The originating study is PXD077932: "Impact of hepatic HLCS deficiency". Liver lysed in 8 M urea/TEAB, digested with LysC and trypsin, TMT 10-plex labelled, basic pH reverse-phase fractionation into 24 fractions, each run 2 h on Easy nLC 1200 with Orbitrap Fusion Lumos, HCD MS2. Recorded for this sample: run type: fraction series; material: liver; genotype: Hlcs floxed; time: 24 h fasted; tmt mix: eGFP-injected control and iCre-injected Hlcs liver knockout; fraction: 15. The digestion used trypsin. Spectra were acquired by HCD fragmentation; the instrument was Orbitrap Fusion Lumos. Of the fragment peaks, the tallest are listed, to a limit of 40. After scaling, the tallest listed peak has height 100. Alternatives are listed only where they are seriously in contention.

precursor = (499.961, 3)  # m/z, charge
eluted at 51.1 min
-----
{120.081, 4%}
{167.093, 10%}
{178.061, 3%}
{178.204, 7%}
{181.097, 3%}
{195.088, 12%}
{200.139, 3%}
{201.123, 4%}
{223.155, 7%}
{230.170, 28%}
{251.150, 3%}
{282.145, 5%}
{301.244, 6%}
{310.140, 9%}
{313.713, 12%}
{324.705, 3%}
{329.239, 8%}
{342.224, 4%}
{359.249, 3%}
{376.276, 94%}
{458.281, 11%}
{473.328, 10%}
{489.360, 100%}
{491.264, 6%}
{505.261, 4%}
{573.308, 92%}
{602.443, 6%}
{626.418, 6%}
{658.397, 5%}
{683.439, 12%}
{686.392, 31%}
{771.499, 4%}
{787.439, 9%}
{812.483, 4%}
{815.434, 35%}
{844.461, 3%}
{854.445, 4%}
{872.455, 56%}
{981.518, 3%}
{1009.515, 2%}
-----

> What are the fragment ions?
{"376.276": "y1 +K[+229.1629]", "489.360": "y2 +I", "626.418": "y3 +H", "313.713": "y3^2+", "683.439": "y4 +G", "342.224": "y4^2+", "812.483": "y5 +E", "329.239": "b1 +[+229.1629]-V", "458.281": "b2 +E", "573.308": "b3 +D", "686.392": "b4 +L", "815.434": "b5 +E", "872.455": "b6 +G", "1009.515": "b7 +H", "505.261": "b7^2+", "359.249": "y1-17", "854.445": "b6-18", "301.244": "a1", "658.397": "a4", "787.439": "a5", "844.461": "a6", "981.518": "a7", "167.093": "internal GH-28", "195.088": "internal GH", "223.155": "internal HI-28", "251.150": "internal HI", "230.170": "intact tag"}

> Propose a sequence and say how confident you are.
[+229.1629]-VEDLEGHIK[+229.1629]
Est. probability: 99%

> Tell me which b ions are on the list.
b1, b2, b3, b4, b5, b6 and b7.

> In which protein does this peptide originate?
Early endosome antigen 1 (Eea1, Q8BL66), residues 725 to 733.